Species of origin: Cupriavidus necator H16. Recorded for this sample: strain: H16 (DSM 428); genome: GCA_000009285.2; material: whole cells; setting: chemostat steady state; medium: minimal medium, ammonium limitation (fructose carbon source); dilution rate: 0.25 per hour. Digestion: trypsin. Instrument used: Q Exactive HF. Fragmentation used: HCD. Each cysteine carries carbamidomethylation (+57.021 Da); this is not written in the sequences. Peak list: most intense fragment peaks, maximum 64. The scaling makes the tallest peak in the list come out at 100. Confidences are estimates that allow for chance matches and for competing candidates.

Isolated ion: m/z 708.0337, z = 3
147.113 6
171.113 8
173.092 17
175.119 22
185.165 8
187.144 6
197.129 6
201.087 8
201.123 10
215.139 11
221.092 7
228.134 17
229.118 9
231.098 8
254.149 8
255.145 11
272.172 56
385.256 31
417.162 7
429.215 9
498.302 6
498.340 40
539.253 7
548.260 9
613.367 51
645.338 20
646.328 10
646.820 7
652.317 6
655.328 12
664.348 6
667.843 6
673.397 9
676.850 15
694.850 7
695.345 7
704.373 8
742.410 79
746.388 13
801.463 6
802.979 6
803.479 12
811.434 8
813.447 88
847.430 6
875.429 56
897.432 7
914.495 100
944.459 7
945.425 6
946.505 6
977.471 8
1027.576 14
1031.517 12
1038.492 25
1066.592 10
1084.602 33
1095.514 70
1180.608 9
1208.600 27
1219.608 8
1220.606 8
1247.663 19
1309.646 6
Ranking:
- IRDLM[Oxidation]TEYGLTAEDILPR: 99%
Modified residues: oxidation on M5 | Elemental formula: C92H152N24O31S | Theoretical neutral mass: 2121.0776 Da | Precursor mass error: +0.8 ppm | Bond coverage: 14 of 17 | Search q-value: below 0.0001 | Organism: Cupriavidus necator | Precursor neutral mass: 2121.079 Da
Peak labels:
- 914.50: y8
- 813.45: y7
- 742.41: y6
- 1095.51: b9
- 272.17: y2
- 875.43: b7
- 613.37: y5
- 498.34: y4
- 1084.60: y10
- 385.26: y3
- 1208.60: b10
- 1038.49: b8
- 175.12: y1
- 645.34: b5
- 1247.66: y11
- 173.09: TA internal
- 1027.58: y9
- 746.39: b6
- 1031.52: b9-CH4SO
- 655.33: b11++
- 255.15: y2-NH3
- 215.14: LT internal
- 1066.59: y10-H2O
- 646.33: b11-H2O++
- 201.12: DL-CO internal
- 548.26: b9++
- 229.12: DL internal
- 429.22: b7-H2O++
- 1180.61: a10
- 231.10: TE internal
- 811.43: b7-CH4SO
- 171.11: GL internal
- 201.09: AE internal
- 417.16: TAED internal
- 539.25: b9-H2O++
- 221.09: YG internal
- 187.14: LT-CO internal
- 197.13: LT-H2O internal
- 498.30: b4
- 847.43: a7
- 1309.65: b11